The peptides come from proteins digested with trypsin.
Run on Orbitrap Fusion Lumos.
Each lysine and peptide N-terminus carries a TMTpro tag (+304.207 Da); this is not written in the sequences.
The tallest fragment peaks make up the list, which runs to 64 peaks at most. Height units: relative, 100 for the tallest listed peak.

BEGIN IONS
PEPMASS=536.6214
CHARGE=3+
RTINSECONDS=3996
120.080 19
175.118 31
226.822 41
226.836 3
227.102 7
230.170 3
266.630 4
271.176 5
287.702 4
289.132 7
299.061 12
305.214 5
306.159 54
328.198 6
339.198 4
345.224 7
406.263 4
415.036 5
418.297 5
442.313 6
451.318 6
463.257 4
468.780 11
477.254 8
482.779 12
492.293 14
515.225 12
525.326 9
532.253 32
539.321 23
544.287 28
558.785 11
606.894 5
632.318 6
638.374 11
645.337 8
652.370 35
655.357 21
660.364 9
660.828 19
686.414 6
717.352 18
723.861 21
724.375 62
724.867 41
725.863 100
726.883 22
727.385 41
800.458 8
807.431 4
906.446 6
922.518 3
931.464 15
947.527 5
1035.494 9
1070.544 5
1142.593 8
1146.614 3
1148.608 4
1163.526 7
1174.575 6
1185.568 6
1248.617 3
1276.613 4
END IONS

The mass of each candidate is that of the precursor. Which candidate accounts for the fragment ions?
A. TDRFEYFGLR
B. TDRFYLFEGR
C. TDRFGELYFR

It is A, TDRFEYFGLR.

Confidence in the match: 99%
Peak labels: y1 175.118 | y3 345.224 | y4 492.293 | y5 655.357 | y7 931.464 | y8++ 544.287 | b1 406.263 | b3++ 339.198 | b5++ 477.254 | b6++ 558.785 | b7++ 632.318 | b8++ 660.828 | y2-NH3 271.176 | y3-NH3 328.198 | y8-NH3 1070.544 | y9-NH3 1185.568 | b3-NH3 660.364 | b4-NH3 807.431 | F immonium 120.080 | whole tag 305.214
Probable co-eluting peptide: LRENFLPEMR/3 at m/z 536.97, with y2 306.159 | y4 532.253 | y5 645.337 | y7 906.446 | y8 1035.494